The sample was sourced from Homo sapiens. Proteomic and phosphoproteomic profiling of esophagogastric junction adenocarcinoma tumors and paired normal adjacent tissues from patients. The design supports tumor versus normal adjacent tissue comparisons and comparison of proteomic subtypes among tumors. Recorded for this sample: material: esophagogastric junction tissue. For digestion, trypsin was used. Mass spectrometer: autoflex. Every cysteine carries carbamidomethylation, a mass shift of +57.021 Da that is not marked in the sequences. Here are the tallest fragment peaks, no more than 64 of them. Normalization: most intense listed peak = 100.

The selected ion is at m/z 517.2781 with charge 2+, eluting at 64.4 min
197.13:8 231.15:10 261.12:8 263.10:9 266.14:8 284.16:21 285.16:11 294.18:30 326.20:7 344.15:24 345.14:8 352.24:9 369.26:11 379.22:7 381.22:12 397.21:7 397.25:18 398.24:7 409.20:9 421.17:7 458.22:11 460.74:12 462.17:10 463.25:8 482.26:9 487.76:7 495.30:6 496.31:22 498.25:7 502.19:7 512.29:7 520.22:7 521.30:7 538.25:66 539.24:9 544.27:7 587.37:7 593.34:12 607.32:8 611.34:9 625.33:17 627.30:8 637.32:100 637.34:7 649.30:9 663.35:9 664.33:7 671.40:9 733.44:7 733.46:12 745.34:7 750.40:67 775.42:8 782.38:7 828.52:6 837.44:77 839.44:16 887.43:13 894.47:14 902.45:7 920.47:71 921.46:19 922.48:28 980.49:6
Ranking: unidentified
Precursor neutral mass: 1032.542 Da